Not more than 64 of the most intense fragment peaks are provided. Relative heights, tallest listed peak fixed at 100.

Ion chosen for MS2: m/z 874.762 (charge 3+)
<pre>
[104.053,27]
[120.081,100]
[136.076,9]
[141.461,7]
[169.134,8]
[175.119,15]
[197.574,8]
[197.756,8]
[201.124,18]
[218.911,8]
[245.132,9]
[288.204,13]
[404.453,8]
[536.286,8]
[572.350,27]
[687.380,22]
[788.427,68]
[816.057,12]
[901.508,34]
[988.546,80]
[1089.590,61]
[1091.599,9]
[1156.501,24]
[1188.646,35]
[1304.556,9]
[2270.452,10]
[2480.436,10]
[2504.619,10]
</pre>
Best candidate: IMVAGHM(+15.99)DEVGFMVTSITDNGLLR (0.80); or IMVAGHMDEVGFM(+15.99)VTSITDNGLLR (0.05)
The peaks do not settle the modification site.
Neutral mass: 2621.264 Da
Assignments (best match):
104.053	M immonium
120.081	F immonium
175.119	y1
201.124	int. VT
245.132	b2
288.204	y2
536.286	y10-H2O(2+)
572.350	y5
687.380	y6
788.427	y7
901.508	y8
988.546	y9
1089.590	y10
1156.501	b11
1188.646	y11

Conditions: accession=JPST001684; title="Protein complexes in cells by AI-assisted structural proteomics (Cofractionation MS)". The sample derives from Bacillus subtilis subsp. subtilis str. 168. Experimental condition: strain: 168. Digestion of the proteins employed trypsin. Which instrument? Q Exactive.